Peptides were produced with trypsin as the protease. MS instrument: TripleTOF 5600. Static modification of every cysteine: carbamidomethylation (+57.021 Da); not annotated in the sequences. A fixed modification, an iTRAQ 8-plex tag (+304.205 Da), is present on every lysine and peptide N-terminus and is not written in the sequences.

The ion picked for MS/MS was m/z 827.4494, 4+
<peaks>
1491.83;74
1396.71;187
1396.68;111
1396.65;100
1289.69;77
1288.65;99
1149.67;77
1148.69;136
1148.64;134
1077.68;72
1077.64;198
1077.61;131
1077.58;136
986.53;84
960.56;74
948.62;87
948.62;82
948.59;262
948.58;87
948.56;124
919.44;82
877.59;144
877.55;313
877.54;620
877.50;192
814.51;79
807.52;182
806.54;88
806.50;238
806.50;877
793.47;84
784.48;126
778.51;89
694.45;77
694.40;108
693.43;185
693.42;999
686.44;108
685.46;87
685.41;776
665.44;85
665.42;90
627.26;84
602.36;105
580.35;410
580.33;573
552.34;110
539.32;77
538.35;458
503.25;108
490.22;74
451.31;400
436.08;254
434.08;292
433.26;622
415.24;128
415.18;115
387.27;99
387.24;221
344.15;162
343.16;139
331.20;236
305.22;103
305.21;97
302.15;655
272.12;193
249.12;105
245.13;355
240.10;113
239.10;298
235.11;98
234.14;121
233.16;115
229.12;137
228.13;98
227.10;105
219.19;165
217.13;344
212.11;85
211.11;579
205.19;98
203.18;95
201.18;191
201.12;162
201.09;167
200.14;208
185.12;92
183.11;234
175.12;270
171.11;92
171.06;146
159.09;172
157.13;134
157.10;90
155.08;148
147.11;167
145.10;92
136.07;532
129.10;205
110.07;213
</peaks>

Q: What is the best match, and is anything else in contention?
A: QFLLAAEAIDDIPFGITSNSDVFSK
Est. probability: 0.99
Lower-ranked matches: none in contention

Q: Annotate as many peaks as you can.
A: [(451.31, "y1"), (538.35, "y2"), (685.41, "y3"), (784.48, "y4"), (986.53, "y6"), (1288.65, "y9"), (433.26, "b1"), (580.33, "b2"), (693.43, "b3"), (806.50, "b4"), (877.55, "b5"), (948.58, "b6"), (1077.64, "b7"), (1148.64, "b8"), (1491.83, "b11"), (552.34, "a2"), (665.44, "a3"), (778.51, "a4"), (272.12, "internal AAE"), (302.15, "internal PFG"), (343.16, "internal AAEA")]